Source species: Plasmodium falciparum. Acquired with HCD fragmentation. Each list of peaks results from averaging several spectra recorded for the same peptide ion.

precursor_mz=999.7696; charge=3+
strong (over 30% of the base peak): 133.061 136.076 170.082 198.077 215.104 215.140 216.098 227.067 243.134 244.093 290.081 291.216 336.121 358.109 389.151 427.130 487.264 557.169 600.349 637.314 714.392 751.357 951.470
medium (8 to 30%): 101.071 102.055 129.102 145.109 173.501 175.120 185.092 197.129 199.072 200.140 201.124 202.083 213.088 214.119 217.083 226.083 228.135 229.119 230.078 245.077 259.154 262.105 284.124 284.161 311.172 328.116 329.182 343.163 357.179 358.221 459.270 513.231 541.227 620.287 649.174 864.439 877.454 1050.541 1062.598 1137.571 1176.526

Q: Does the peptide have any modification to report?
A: Yes. Modification entry: an iTRAQ 4-plex tag on the N-terminus and phosphorylation on S8.

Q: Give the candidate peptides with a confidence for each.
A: (itraq4)-NVEINYDS(ph)DIDDENSVSINPSMFR (fairly high)

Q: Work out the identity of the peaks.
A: 175.120 is y1 | 637.314 is y5 | 751.357 is y6 | 864.439 is y7 | 951.470 is y8 | 1050.541 is y9 | 1137.571 is y10 | 259.154 is b1 | 358.221 is b2 | 487.264 is b3 | 600.349 is b4 | 714.392 is b5 | 877.454 is b6 | 620.287 is y5-17 | 1176.526 is b9-98 | 459.270 is a3 | 357.179 is EIN internal | 102.055 is imm(E) | 136.076 is imm(Y) | 145.109 is whole tag

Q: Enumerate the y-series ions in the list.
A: y1, y5, y6, y7, y8, y9 and y10.

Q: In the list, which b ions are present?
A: b1, b2, b3, b4, b5 and b6.

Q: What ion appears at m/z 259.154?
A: m/z 259.154 is labelled b1, which refers to the first residue (N), charge 1+.